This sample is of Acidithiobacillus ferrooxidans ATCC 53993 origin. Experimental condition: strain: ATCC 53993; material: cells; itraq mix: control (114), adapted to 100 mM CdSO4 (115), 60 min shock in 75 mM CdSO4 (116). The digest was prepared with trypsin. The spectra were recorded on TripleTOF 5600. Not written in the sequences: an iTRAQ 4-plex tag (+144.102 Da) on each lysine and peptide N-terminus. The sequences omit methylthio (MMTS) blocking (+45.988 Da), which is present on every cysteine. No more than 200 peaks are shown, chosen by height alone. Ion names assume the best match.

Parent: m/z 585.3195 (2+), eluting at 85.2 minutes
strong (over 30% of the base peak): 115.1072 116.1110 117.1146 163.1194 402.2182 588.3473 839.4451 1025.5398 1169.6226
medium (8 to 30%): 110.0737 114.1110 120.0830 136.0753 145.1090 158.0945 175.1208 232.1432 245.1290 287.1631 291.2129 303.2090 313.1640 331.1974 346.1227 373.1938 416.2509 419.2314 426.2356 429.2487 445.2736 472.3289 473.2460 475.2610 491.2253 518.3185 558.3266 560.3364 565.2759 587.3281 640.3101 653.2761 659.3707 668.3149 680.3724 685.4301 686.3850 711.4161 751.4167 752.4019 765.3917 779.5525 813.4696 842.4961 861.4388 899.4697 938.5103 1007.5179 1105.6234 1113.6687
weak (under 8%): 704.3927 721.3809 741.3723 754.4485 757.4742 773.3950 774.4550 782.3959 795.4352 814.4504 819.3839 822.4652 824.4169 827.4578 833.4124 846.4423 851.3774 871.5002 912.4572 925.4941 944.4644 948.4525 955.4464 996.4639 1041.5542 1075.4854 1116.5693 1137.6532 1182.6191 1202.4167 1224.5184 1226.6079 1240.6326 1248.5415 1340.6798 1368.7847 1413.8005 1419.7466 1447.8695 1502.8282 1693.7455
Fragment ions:
y1 +R	175.1208
y6	752.4019
y7 +S	839.4451
y8 +V	938.5103
b1 +S	232.1432
b4 +VSG	475.2610
b5 +L	588.3473
b6 +Y	751.4167
y1-NH3	158.0945
y3-NH3	402.2182
y4-NH3	565.2759
a2	303.2090
imm. F	120.0830
imm. Y	136.0753
cleaved tag	145.1090
reporter ion	114.1110
reporter ion	115.1072
reporter ion	116.1110
reporter ion	117.1146
Proposed peptide: SVSGLYPFR
Certainty: very high
Molecular formula: C52[13C]3H84N13[15N]O14 | Calculated mass: 1168.6362 Da | Error: -10.1 ppm | Bonds covered: 7 of 8 | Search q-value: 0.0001 | Protein match: Heteromeric transposase endonuclease subunit TnsA (DN052_08905, A0A2W1KMN0) | Protein positions: 23-31 | Observed mass: 1168.624 Da | Residues whose order the peaks leave open: P7-F8